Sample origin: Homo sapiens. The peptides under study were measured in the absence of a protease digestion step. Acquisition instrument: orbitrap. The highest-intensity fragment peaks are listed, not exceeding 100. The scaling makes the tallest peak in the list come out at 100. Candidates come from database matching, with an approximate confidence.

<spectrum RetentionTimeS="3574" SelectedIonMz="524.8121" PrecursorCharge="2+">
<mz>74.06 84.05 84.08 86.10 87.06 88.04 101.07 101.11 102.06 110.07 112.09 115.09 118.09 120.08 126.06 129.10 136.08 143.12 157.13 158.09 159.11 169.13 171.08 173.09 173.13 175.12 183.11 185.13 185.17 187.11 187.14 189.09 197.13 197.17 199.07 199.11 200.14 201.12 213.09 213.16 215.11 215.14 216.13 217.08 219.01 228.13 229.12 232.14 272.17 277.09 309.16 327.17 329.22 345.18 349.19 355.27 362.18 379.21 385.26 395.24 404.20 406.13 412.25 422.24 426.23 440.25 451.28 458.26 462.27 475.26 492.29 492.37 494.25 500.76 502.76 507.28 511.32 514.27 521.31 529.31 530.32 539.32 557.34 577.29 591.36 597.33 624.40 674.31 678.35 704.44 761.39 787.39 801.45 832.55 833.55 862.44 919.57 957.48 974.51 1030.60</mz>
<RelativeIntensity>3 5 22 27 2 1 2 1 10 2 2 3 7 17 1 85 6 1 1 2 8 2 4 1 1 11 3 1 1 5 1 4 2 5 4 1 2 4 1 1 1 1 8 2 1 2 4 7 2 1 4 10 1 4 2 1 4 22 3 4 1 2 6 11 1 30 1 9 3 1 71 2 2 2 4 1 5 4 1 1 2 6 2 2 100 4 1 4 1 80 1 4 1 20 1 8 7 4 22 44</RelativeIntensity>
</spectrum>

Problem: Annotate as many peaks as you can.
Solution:
175.12 → y1
232.14 → y2
379.21 → y3
492.29 → y4
591.36 → y5
704.44 → y6
919.57 → y8
217.08 → b2
345.18 → b3
458.26 → b4
557.34 → b5
158.09 → y1-NH3
215.11 → y2-NH3
362.18 → y3-NH3
475.26 → y4-NH3
199.07 → b2-H2O
327.17 → b3-H2O
440.25 → b4-H2O
539.32 → b5-H2O
102.06 → a1
189.09 → a2
185.17 → int(LV-CO)
213.16 → int(LV)
216.13 → int(SK)
329.22 → int(SKL)
84.05 → E-H2O immonium
84.08 → K-NH3 immonium
86.10 → L/I immonium
101.11 → K immonium
112.09 → R-NH3 immonium
120.08 → F immonium

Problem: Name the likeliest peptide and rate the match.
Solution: ESKLVLFGR
Confidence in the match: very strong, 99%
Other candidates: none found

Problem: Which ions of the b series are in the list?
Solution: b2, b3, b4 and b5.

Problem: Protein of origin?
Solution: Prenylated Rab acceptor protein 1 (RABAC1, Q9UI14), residues 116 to 124.